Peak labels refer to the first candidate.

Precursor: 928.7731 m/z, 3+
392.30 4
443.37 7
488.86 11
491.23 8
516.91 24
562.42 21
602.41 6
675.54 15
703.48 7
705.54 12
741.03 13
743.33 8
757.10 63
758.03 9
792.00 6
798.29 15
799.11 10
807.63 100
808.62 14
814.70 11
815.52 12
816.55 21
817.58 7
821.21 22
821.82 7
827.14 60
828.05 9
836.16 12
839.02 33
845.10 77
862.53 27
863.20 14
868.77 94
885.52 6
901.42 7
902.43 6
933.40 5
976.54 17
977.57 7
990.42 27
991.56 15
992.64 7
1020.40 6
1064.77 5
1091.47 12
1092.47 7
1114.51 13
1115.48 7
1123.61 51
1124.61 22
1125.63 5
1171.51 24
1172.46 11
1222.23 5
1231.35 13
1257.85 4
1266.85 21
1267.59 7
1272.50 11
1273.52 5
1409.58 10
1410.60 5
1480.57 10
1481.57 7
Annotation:
392.30	b1
488.86	b6^2
562.42	b7^2
602.41	b3
675.54	b9^2 or a4
703.48	b4
757.10	b10^2
807.63	b11^2
816.55	b5
817.58	b5+i
827.14	b12-H2O^2
836.16	b12^2
885.52	y8-H2O
976.54	b6
977.57	b6+i
1064.77	b16-H2O^2
1114.51	y10
1115.48	y10+i
1123.61	b7
1124.61	b7+i
1171.51	y11
1172.46	y11+i
1222.23	b19-H2O^2
1231.35	b19^2
1257.85	b20-H2O^2
1266.85	b20^2
1272.50	y12
1273.52	y12+i
Ranking:
1. (tmtpro)-SPLTIC(cam)FPEYTGPNTYEDAAAY, probability 90%
PTMs: a TMTpro tag on the N-terminus and carbamidomethylation on C6; Elemental formula: C120[13C]7H183N25[15N]2O41S; Calculated monoisotopic mass: 2783.2961 Da; Mass error: +0.5 ppm; Share of listed intensity explained: 49%; Backbone bonds with an ion: 11 of 21; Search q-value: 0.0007; From protein: Guanine nucleotide-binding protein G(o) subunit alpha (GNAO1, P09471); Cleavage: one end was not made by the enzyme

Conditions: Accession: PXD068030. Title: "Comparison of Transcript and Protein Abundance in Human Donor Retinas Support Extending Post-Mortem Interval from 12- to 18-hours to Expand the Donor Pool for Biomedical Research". Organism(s): Homo sapiens. Sample details: material: retina (macular punch inferior to fovea); mixed in multiplex: post-mortem interval 12 h and 18 h, 7 donors; fraction: high pH fraction 26% acetonitrile. The enzyme used for digestion was trypsin. Mass spectrometer Orbitrap Eclipse, fragmentation CID. Expect fragment mass errors of up to 0.5 m/z.